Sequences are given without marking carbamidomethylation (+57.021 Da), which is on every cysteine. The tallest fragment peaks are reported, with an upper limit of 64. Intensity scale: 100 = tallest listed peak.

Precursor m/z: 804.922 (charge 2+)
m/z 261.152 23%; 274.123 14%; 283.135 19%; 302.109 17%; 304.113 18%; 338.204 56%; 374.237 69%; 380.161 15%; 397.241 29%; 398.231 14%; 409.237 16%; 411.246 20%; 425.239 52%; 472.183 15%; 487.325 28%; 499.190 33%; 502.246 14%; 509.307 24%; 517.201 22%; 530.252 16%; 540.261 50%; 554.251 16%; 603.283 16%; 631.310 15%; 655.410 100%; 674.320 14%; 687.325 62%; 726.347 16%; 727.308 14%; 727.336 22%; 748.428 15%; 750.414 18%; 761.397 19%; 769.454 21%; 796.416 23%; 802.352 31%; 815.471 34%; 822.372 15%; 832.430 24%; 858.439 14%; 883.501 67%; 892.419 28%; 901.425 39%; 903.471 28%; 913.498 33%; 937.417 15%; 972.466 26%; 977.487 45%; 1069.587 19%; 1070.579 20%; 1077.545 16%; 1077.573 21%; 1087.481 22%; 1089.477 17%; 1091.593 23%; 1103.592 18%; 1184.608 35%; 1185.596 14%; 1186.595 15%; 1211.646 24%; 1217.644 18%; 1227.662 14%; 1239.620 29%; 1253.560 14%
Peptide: [-17.0265]-QSLIDWNNPAIINK
P(correct): 0.99
PTMs: cyclisation to pyroglutamate on the N-terminus
Elemental formula: C73H113N19O22
Monoisotopic mass: 1607.8308 Da
Matched intensity: 36%
Protein: Proteasome adapter and scaffold protein ECM29 (Ecpas, Q6PDI5)
Residues: 283-296
Taxon: Mus musculus
Neutral mass: 1607.829 Da
Order not shown by the fragments: Q1-I4, P9-A10, N13-K14
Fragment matches: y2+ at 261.15, y3+ at 374.24, y4+ at 487.33, y6+ at 655.41, y7+ at 769.45, y8+ at 883.50, y9+ at 1069.59, y10+ at 1184.61, b4+ at 425.24, b5+ at 540.26, b6+ at 726.35, b7-H2O+ at 822.37, b8-NH3+ at 937.42, a4+ at 397.24, prec-NH3++ at 796.42, internal-PAIIN at 509.31
Probably mixed in: ALLAYAFALAGNQER, charge 2, m/z 804.43; its peaks: y5+ at 603.28, y6+ at 674.32, b7+ at 750.41, y8+ at 858.44

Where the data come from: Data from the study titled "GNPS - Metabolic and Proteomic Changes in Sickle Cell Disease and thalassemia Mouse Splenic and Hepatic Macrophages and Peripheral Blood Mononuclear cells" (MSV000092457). Biological source: Mus musculus. Experimental condition: material: spleen macrophages; health: beta-thalassemia; genotype: Hbbth3/+ (heterozygous beta1/beta2 globin deletion). Peptides were produced with trypsin as the protease. Instrument: timsTOF Pro 2.